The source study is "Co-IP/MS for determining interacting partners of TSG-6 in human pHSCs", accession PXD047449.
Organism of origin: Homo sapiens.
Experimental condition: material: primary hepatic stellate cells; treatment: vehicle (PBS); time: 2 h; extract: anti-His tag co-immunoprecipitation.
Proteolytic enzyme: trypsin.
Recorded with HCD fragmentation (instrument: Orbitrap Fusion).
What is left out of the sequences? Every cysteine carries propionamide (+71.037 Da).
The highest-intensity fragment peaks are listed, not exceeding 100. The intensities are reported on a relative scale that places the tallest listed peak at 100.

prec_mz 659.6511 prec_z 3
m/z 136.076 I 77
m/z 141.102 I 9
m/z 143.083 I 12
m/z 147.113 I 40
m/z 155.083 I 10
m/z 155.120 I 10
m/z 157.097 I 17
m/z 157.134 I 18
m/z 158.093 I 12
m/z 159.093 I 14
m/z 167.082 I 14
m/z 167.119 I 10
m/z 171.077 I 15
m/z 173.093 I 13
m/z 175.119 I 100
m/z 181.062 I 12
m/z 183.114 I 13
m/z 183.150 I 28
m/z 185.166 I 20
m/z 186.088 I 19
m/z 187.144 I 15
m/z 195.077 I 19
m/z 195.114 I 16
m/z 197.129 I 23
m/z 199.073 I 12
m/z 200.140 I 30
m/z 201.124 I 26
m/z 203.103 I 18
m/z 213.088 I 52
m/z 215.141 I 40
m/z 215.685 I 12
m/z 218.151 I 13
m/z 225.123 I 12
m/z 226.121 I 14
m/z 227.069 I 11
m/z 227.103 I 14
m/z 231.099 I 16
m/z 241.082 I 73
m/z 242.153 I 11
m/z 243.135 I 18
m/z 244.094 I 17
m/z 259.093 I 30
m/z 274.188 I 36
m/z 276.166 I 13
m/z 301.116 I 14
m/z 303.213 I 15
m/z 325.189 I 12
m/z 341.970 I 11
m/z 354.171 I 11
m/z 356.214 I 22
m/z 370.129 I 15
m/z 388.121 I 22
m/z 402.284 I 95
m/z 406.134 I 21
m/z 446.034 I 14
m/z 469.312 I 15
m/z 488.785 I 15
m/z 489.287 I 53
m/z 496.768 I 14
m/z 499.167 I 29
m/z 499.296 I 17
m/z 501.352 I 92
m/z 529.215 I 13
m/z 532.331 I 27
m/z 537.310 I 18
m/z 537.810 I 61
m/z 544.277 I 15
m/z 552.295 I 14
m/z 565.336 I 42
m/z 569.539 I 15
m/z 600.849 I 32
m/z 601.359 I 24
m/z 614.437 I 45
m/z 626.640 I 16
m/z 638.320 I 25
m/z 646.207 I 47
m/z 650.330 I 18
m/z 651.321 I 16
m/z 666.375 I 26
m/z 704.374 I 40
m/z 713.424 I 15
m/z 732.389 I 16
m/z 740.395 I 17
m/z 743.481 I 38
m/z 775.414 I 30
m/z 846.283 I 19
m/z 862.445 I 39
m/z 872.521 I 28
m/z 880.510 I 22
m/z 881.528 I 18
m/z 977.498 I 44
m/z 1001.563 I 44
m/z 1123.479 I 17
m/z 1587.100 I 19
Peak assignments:
y1-NH3: 158.093
y1: 175.119
a2: 213.088
b2: 241.082
y2: 274.188
b3: 370.129
y3: 402.284
b4: 499.167
y4: 501.352
y9^2+: 565.336
y10^2+: 600.849
y5: 614.437
p-CH4SO^3+: 638.320
b5: 646.207
y11^2+: 666.375
y6: 743.481
y7: 872.521
y8: 1001.563
ID: (-17.03)-QEEEM(+15.99)MAKEEELVKVR - secure
Formula: C82H137N21O31S2 | Share of listed intensity explained: 35% | Backbone bonds with an ion: 14 of 15 | Protein: Myosin-9 (MYH9, P35579) | Position in protein: 843-858 | Species: Homo sapiens | Neutral mass: 1975.931 Da